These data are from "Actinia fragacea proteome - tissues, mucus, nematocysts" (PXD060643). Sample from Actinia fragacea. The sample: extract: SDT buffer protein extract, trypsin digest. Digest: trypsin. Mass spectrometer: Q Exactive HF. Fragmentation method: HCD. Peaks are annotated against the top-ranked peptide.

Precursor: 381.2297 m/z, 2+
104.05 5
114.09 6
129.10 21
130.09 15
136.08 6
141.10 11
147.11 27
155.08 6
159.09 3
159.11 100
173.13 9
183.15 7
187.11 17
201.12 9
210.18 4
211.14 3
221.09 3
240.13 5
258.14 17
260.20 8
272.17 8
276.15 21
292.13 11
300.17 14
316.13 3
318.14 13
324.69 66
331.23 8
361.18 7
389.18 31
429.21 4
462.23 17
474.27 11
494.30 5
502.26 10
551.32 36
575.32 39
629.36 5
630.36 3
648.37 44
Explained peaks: 147.11 = y1; 260.20 = y2; 331.23 = y3; 494.30 = y4; 551.32 = y5; 648.37 = y6; 324.69 = y6(2+); 211.14 = b2; 502.26 = b5; 129.10 = y1-H2O; 130.09 = y1-NH3; 183.15 = a2; 474.27 = a5; 292.13 = GYA internal; 318.14 = PGY internal; 389.18 = PGYA internal; 136.08 = imm(Y)
Peptide: LPGYALK
Match probability: 0.99
Chemical formula: C37H60N8O9 | Calculated mass: 760.4483 Da | Mass error: -4.6 ppm | Share of listed intensity explained: 51% | Neutral mass: 760.445 Da